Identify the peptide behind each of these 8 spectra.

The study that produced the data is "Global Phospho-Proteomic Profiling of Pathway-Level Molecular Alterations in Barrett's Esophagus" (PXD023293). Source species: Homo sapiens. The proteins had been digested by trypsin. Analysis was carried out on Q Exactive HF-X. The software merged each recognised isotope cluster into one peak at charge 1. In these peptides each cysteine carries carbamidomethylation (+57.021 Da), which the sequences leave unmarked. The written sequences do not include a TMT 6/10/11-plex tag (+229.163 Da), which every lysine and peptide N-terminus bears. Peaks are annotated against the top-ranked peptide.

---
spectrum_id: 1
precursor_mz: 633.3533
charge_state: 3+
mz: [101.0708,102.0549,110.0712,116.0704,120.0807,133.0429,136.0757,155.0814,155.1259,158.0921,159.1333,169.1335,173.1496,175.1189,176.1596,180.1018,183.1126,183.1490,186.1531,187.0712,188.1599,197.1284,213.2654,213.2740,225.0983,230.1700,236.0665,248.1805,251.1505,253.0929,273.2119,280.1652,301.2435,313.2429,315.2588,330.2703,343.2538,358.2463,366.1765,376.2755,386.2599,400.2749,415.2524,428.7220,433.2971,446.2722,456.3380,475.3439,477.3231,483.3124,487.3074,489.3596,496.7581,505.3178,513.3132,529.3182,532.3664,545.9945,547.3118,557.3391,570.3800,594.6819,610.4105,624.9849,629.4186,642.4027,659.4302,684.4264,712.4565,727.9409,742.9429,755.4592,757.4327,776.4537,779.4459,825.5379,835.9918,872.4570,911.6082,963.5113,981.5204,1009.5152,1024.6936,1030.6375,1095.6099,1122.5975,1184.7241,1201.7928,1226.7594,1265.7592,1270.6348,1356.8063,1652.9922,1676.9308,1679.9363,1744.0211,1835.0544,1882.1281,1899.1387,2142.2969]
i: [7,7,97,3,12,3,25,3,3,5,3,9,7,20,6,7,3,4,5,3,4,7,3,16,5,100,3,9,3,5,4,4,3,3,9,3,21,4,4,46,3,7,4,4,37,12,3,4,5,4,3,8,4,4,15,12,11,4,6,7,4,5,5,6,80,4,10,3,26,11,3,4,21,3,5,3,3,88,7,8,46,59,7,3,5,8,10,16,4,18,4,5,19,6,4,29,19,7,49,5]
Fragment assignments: y1 +K at 376.28 | y2 +G at 433.30 | y3 +V at 532.37 | y4 +P at 629.42 | y5 +M[Oxidation] at 776.45 | b1 +I at 343.25 | b2 +G at 400.27 | b3 +E at 529.32 | b4 +L at 642.40 | b5 +D at 757.43 | b6 +D at 872.46 | b7 +H at 1009.52 | b8 +L at 1122.60 | y5-CH4SO at 712.46 | y6-CH4SO at 825.54 | a1 at 315.26 | a7 at 981.52 | internal DHL at 366.18 | imm. E at 102.05 | imm. H at 110.07 | cleaved tag at 230.17
What it could be:
- IGELDDHLM[Oxidation]PVGK (0.99)

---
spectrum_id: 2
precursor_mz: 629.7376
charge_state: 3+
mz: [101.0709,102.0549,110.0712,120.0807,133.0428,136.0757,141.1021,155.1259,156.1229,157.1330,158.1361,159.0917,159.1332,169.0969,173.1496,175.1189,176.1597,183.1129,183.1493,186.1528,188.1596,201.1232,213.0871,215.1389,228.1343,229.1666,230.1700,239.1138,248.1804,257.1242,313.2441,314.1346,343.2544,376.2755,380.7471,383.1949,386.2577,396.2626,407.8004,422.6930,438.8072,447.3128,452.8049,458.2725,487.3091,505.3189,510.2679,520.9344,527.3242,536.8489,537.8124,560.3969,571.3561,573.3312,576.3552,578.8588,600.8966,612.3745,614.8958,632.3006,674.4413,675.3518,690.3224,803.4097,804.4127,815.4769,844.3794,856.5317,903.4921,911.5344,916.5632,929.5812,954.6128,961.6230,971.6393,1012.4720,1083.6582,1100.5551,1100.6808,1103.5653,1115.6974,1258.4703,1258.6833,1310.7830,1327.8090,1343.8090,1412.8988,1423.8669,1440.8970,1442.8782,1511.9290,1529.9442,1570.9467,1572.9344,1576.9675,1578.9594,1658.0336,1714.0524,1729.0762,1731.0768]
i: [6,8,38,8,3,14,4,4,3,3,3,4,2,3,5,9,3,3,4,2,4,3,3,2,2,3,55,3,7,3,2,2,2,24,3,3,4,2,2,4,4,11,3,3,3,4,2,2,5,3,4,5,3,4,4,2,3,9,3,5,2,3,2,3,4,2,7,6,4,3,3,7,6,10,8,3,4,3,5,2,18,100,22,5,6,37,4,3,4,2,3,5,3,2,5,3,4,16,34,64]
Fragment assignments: y1 +K at 376.28 | y2 +A at 447.31 | y3 +L at 560.40 | y4 +N at 674.44 | y6 +EI at 916.56 | b4 at 971.64 | b5 +E at 1100.68 | b7 +IN at 1327.81 | b8 +L at 1440.90 | b9 +A at 1511.93 | b4-NH3 at 954.61 | b5-NH3 at 1083.66 | b7-NH3 at 1310.78 | b8-NH3 at 1423.87 | a8 at 1412.90 | imm. E at 102.05 | cleaved tag at 230.17
What it could be:
- KLRDEINLAK (0.85)

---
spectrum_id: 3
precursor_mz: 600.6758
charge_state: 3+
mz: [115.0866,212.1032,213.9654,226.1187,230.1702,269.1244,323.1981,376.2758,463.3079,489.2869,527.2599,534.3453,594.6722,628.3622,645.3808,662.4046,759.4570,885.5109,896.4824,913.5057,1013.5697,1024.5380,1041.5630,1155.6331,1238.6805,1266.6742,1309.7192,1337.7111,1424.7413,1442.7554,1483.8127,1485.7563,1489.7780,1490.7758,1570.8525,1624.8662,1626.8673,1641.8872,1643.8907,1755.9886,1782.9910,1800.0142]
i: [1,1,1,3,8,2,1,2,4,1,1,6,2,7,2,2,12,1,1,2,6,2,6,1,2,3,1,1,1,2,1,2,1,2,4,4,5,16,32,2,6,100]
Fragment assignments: y1 +K at 376.28 | y2 +S at 463.31 | y3 +A at 534.35 | y4 +Q at 662.40 | y5 +P at 759.46 | y9 at 1155.63 | y12 +TAR at 1483.81 | b3 +STA at 489.29 | b4++ +R at 323.20 | b7 +PNG at 913.51 | b8 +Q at 1041.56 | b10 +PQ at 1266.67 | b11 +A at 1337.71 | b12 +S at 1424.74 | b4-NH3 at 628.36 | b7-NH3 at 896.48 | b8-NH3 at 1024.54 | a7 at 885.51 | a8 at 1013.57 | a10 at 1238.68 | a11 at 1309.72 | p-H2O+++ at 594.67 | p at 1800.01 | internal PNG at 269.12 | cleaved tag at 230.17
What it could be:
- STARPNGQPQASK (0.99)

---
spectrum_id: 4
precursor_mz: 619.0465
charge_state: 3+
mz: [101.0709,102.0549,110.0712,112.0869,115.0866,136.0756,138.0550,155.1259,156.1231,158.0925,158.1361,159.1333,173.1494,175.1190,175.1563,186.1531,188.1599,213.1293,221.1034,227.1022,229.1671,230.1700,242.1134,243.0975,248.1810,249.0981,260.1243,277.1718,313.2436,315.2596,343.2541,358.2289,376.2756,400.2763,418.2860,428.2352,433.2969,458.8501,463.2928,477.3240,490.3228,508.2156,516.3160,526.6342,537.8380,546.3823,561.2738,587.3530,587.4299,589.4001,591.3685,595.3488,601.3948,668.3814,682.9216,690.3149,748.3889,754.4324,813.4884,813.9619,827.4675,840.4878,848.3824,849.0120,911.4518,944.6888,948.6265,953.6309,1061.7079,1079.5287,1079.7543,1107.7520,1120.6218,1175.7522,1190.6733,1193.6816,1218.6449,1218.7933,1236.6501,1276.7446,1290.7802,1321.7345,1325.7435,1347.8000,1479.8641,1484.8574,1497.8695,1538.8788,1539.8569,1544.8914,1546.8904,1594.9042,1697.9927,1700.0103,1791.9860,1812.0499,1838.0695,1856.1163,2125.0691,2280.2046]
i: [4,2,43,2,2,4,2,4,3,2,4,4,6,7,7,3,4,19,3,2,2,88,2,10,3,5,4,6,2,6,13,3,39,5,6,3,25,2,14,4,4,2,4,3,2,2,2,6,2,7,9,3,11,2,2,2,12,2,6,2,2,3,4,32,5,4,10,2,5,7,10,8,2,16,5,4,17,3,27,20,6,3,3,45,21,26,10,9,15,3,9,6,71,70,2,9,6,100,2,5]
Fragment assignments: y1 +K at 376.28 | y4 +PCD at 748.39 | y5 +Y at 911.45 | b1 +K at 587.43 | b2 +K at 944.69 | b3 +Y at 1107.75 | b5++ +PC at 682.92 | b6 +D at 1479.86 | b5-NH3 at 1347.80 | a3 at 1079.75 | imm. Y at 136.08 | cleaved tag at 230.17
What it could be:
- KKYPCDK (0.90)

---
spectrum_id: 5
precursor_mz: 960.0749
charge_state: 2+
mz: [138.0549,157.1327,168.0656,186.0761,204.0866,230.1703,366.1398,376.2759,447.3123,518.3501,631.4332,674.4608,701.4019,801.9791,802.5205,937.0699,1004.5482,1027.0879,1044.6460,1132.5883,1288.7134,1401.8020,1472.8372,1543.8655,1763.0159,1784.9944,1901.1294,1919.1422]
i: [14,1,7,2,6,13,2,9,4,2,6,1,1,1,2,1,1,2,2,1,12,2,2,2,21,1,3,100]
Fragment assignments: y1 +K at 376.28 | y2 +A at 447.31 | y3 +A at 518.35 | y4 +I at 631.43 | y7 +EED at 1004.55 | y10++ +KQL at 801.98 | b2 +SK at 674.46 | b3 +Q at 802.52 | b5 +LE at 1044.65 | b7 +ED at 1288.71 | b8 +I at 1401.80 | b8++ at 701.40 | b9 +A at 1472.84 | b10 +A at 1543.87 | p at 1919.14 | cleaved tag at 230.17
What it could be:
- SKQLEEDIAAK (0.99)

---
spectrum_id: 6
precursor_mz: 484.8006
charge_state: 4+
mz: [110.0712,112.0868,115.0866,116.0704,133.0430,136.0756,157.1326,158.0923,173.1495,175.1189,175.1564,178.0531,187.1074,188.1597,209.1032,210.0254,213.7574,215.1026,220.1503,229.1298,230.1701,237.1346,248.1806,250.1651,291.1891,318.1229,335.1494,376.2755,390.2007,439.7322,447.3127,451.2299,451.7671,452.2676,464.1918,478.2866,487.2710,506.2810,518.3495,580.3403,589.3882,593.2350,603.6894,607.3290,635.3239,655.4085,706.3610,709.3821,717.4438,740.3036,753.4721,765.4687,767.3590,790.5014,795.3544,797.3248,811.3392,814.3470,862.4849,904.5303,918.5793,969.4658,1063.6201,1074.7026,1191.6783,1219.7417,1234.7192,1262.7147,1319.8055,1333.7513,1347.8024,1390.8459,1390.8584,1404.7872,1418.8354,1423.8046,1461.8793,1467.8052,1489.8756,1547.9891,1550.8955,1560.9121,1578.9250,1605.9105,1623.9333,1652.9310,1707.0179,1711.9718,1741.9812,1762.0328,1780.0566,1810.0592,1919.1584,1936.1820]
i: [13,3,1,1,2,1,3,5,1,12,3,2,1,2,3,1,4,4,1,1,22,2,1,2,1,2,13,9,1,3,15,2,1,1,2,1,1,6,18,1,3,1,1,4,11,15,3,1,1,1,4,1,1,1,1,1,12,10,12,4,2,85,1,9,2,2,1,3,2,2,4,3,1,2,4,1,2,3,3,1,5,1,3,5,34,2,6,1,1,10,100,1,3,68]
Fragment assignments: y1 +K at 376.28 | y2 +A at 447.31 | y3 +A at 518.35 | y4 +A at 589.39 | y5 +Q at 717.44 | y6 +K at 1074.70 | b1 +C at 390.20 | b3 +KD at 862.48 | b4 +K at 1219.74 | b5 +Q at 1347.80 | b6 +A at 1418.84 | b7 +A at 1489.88 | b8 +A at 1560.91 | a5 at 1319.81 | a6 at 1390.85 | a7 at 1461.88 | p at 1936.18 | imm. C(cam) at 133.04 | cleaved tag at 230.17
What it could be:
- CKDKQAAAK (0.90)

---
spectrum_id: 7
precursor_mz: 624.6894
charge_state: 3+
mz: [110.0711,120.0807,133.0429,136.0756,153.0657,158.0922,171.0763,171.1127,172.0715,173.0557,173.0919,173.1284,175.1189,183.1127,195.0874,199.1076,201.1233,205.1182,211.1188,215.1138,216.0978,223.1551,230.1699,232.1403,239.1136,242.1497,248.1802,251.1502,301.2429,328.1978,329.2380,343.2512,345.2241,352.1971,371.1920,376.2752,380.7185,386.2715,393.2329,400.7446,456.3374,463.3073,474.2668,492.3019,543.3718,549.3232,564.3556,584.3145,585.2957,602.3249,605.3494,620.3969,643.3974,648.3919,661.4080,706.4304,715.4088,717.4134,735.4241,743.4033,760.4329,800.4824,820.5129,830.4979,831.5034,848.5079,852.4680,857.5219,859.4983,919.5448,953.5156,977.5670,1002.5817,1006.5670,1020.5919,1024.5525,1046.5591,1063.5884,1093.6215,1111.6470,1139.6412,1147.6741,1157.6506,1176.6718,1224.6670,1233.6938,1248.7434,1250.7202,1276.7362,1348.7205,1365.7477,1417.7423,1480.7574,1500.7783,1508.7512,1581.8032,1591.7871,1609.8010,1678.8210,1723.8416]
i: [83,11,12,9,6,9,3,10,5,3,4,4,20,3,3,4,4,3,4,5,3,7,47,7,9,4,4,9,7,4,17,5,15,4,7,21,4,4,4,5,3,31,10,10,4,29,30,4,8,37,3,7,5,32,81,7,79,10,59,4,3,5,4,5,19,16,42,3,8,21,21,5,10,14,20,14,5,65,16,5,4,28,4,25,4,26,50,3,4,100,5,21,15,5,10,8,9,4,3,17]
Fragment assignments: y1 +R at 175.12 | y2 +G at 232.14 | y3 +L at 345.22 | y4 +E at 474.27 | y5 +Q at 602.32 | y6 +L at 715.41 | y7 +H at 852.47 | y8 +T at 953.52 | y9 +A at 1024.55 | y11 +SL at 1224.67 | b1 +V at 329.24 | b2 +Y at 492.30 | b3 +G at 549.32 | b4 +V at 648.39 | b5 +S at 735.42 | b6 +L at 848.51 | b7 +A at 919.54 | b8 +T at 1020.59 | b9 +H at 1157.65 | y1-NH3 at 158.09 | y2-NH3 at 215.11 | y3-NH3 at 328.20 | y5-H2O at 584.31 | y5-NH3 at 585.30 | b5-H2O at 717.41 | b6-H2O at 830.50 | b8-H2O at 1002.58 | b9-H2O at 1139.64 | a1 at 301.24 | a4 at 620.40 | a6 at 820.51 | internal LG at 171.11 | internal AT at 173.09 | internal SL-CO at 173.13 | internal SL-H2O at 183.11 | internal SL at 201.12 | internal TH-CO at 211.12 | internal HL-CO at 223.16 | internal TH at 239.11 | internal LQ at 242.15 | internal HL at 251.15 | internal THL at 352.20 | internal LQE at 371.19 | imm. H at 110.07 | imm. Y at 136.08 | cleaved tag at 230.17
What it could be:
- VYGVSLATHLQELGR (0.99)

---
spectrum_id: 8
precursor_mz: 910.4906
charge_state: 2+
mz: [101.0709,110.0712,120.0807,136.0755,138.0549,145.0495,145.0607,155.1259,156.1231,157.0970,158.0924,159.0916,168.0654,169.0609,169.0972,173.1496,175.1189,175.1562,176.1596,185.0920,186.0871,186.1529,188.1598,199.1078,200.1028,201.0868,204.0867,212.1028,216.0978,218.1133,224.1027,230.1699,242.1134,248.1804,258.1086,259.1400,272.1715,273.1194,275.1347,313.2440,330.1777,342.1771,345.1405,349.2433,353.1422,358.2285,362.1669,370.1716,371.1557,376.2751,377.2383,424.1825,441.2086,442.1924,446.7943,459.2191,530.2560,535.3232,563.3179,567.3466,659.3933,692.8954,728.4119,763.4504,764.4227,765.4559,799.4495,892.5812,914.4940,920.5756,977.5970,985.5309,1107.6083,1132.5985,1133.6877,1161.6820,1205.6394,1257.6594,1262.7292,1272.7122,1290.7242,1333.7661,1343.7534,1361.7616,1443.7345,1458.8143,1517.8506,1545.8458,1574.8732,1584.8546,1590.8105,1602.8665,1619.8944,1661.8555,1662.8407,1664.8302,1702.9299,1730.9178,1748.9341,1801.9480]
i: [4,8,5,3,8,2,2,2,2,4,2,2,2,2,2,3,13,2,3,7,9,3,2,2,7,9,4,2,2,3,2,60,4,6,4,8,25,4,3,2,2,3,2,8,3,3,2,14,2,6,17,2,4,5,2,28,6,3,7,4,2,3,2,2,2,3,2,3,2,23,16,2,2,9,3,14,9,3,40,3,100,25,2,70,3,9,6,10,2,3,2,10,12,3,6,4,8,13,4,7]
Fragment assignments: y2 +QA at 218.11 | y3 +G at 275.13 | y4 +S at 362.17 | y5 +P at 459.22 | y6 +A at 530.26 | y11 at 1257.66 | y12 +W at 1443.73 | b1 +F at 377.24 | b2 +W at 563.32 | b3 +K at 920.58 | b4 +G at 977.60 | b6 +PS at 1161.68 | b7 +E at 1290.72 | b8 +A at 1361.76 | b9 +P at 1458.81 | b10 +S at 1545.85 | b11 +G at 1602.87 | b12 +Q at 1730.92 | y2-H2O at 200.10 | y2-NH3 at 201.09 | y3-NH3 at 258.11 | y4-NH3 at 345.14 | y5-H2O at 441.21 | y5-NH3 at 442.19 | b7-H2O at 1272.71 | b8-H2O at 1343.75 | b10-H2O++ at 764.42 | b11-H2O at 1584.85 | a1 at 349.24 | a2 at 535.32 | a3 at 892.58 | a6 at 1133.69 | a7 at 1262.73 | a8 at 1333.77 | a10 at 1517.85 | a11 at 1574.87 | a12 at 1702.93 | internal SG at 145.06 | internal PS-CO at 157.10 | internal GQ-CO at 158.09 | internal AP at 169.10 | internal PS at 185.09 | internal GQ at 186.09 | internal GPS-H2O at 224.10 | internal GPS at 242.11 | internal SGQ at 273.12 | internal PSGQ at 370.17 | internal GPSE at 371.16 | imm. Q at 101.07 | imm. F at 120.08 | imm. W at 159.09 | cleaved tag at 230.17
What it could be:
- FWKGPSEAPSGQA (0.99)